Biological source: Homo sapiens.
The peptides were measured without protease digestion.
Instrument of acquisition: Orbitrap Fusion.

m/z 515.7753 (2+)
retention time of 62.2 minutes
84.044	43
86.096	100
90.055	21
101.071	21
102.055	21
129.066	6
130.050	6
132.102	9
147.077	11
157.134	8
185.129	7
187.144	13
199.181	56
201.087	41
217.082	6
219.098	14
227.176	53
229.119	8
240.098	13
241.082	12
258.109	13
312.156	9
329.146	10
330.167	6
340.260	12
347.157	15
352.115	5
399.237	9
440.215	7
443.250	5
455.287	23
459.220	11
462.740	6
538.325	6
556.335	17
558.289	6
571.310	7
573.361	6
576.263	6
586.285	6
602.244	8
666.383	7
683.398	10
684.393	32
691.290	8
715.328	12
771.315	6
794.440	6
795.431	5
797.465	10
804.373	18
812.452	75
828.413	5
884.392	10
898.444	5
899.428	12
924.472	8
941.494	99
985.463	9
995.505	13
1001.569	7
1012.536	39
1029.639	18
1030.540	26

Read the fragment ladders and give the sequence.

The precursor, m/z 515.7753 with charge state 2+, has neutral mass 1029.536 Da.

Stepping through the y ions from the C-terminus, beginning from water plus a proton (19.018):
y1 90.055: +71.037 = A
y2 219.098: +129.043 = E
y3 347.157: +128.059 = Q
y5 576.263: +229.106 = a gap that fits Q + T (order open)
y6 691.290: +115.027 = D
y7 804.373: +113.083 = L/I
From the last y ion to the intact peptide (MH+): 226.17 = perhaps L/I + L/I

Reading the b ions from the N-terminus, with a proton (1.007) as the start:
b2 227.176: +226.169 = perhaps L/I + L/I
b3 340.260: +113.084 = L/I
b4 455.287: +115.027 = D
b5 556.335: +101.048 = T
b6 684.393: +128.058 = Q
b7 812.452: +128.059 = Q
b8 941.494: +129.042 = E
Difference between MH+ less water and the last b ion: 71.04 = A

From these steps alone: [226.169 Da]LDTQQEA. L is written for L/I.

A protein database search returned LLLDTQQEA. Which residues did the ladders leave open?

226.169: LL, 226.168 by calculation
The peptide's calculated mass is 1029.534 Da.

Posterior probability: 0.99
Explained peaks: imm E-H2O (84.04), imm L/I (86.10), y1 (90.06), imm Q (101.07), imm E (102.06), a2 (199.18), y2-H2O (201.09), int(DT) (217.08), y2 (219.10), b2 (227.18), int(LD) (229.12), int(QE-H2O) (240.10), int(QE) (258.11), int(LDT-H2O) (312.16), y3-H2O (329.15), int(LDT) (330.17), b3 (340.26), y3 (347.16), int(LLDT) (443.25), b4 (455.29), b5-H2O (538.33), b5 (556.34), y5 (576.26), b6-H2O (666.38), b6 (684.39), y6 (691.29), b7-H2O (794.44), b7-NH3 (795.43), y7 (804.37), b7 (812.45), b8-NH3 (924.47), b8 (941.49), parent (1030.54)